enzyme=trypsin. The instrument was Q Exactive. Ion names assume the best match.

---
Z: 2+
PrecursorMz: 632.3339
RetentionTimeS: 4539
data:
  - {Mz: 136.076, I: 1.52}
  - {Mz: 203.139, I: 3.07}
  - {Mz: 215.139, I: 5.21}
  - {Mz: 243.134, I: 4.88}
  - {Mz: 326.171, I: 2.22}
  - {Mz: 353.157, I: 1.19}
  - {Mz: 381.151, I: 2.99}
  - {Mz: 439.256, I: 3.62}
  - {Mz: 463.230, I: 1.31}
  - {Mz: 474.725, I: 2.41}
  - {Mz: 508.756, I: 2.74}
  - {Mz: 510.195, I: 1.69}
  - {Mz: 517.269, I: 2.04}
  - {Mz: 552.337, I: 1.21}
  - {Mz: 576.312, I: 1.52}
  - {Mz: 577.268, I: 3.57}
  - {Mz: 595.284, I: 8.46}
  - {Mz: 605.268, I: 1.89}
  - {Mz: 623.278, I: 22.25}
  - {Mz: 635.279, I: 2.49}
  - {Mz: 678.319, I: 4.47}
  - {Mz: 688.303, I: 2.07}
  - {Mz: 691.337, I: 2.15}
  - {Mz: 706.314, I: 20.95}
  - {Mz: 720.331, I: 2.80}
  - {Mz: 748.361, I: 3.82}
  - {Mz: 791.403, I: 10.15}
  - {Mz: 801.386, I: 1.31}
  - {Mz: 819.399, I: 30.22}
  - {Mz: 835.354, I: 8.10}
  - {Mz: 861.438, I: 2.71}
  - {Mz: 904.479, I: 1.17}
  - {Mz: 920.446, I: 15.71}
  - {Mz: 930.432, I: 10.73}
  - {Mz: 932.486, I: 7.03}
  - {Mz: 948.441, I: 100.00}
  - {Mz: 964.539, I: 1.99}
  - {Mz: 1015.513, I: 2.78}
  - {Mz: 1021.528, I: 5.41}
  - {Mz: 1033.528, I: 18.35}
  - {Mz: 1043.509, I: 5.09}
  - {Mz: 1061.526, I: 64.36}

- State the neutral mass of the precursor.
  1262.653 Da, found by subtracting 1.00728 from the m/z and multiplying the difference by 2.

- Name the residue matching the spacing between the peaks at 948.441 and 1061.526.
  Gap of 113.085 observed, consistent with residue mass 113.084 for leucine or isoleucine (L/I).

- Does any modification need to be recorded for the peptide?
  Negative.

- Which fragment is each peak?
  203.139 y2 +LA | 1021.528 y10 | 243.134 b2 +LE | 623.278 b6 | 720.331 b7 +P | 819.399 b8 +V | 948.441 b9 +E | 474.725 b9^2 | 1061.526 b10 +L | 932.486 y9-H2O | 605.268 b6-H2O | 801.386 b8-H2O | 930.432 b9-H2O | 1043.509 b10-H2O | 215.139 a2 | 595.284 a6 | 791.403 a8 | 920.446 a9 | 1033.528 a10 | 326.171 internal-PVE | 381.151 internal-AGDH | 439.256 internal-PVEL | 463.230 internal-HPVE | 552.337 internal-PVELL

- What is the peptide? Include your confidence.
  LEAGDHPVELLA - 0.99

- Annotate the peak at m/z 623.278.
  Assignment for m/z 623.278: b6, i.e. the first 6 residues (LEAGDH), charge 1+.

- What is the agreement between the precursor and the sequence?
  The calculated m/z comes out at 632.3326, for an error of +2.0 ppm.